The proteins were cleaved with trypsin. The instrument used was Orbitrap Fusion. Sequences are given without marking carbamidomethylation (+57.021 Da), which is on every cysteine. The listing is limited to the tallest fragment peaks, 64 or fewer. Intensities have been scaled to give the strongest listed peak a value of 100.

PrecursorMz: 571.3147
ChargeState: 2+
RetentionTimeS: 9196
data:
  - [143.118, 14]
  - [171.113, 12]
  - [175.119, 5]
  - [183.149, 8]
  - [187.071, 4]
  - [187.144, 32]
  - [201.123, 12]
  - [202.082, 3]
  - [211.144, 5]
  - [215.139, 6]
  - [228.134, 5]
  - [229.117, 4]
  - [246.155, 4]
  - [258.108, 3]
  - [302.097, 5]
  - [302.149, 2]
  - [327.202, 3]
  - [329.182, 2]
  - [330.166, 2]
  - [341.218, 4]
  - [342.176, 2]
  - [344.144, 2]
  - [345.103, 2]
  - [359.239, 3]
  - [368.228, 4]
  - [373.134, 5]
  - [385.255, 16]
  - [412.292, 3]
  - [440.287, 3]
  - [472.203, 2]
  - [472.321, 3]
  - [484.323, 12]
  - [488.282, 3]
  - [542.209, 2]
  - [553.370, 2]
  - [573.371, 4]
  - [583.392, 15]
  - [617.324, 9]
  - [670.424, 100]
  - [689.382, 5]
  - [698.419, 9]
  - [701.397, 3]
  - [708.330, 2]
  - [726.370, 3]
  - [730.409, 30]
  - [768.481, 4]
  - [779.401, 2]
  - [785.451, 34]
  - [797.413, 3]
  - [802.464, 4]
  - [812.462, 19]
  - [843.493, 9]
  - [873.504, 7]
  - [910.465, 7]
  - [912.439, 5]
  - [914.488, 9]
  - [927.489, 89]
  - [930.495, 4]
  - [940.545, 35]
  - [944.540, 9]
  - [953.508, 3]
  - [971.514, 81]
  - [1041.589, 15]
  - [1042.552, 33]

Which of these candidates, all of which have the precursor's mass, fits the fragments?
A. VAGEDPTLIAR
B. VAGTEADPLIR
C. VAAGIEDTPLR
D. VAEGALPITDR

A, that is, VAGEDPTLIAR. For the b and y ions, the match counts are 13 for A, 7 for B, 5 for C and 5 for D.

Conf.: confident, 99%
Assigned peaks: 175.119 = y1+, 246.155 = y2+, 359.239 = y3+, 472.321 = y4+, 573.371 = y5+, 670.424 = y6+, 785.451 = y7+, 914.488 = y8+, 971.514 = y9+, 1042.552 = y10+, 171.113 = b2+, 228.134 = b3+, 472.203 = b5+, 327.202 = y6-NH3++, 953.508 = y9-H2O+, 143.118 = a2+, 187.071 = internal GE, 187.144 = internal TL-CO, 215.139 = internal TL, 258.108 = internal AGE, 302.097 = internal GED, 373.134 = internal AGED